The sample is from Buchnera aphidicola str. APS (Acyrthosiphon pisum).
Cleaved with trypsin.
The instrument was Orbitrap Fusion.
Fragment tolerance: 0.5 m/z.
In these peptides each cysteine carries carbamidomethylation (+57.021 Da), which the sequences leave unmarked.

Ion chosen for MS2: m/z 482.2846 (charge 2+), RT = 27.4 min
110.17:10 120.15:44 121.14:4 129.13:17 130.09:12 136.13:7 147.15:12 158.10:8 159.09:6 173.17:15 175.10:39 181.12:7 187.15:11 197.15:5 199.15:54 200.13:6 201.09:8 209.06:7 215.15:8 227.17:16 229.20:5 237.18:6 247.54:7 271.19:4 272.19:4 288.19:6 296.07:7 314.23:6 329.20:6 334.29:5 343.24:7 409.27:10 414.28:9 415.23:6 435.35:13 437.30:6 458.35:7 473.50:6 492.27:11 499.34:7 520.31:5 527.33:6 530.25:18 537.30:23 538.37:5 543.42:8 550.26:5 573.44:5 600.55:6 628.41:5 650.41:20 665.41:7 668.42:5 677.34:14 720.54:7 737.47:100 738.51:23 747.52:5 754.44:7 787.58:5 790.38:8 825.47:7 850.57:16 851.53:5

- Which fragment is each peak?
  737.47 = y_6 | 199.15 = a_2 | 175.10 = y_1 | 537.30 = y_4 | 738.51 = y_6 iso1 | 650.41 = y_5 | 850.57 = y_7 | 227.17 = b_2 | 409.27 = y_3 | 158.10 = y_1-NH3 | 136.13 = Imm-Y | 314.23 = b_3 | 520.31 = y_4-NH3 | 851.53 = y_7 iso1 | 229.20 = y_2-NH3

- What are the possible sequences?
  LLSIQYAR (confident)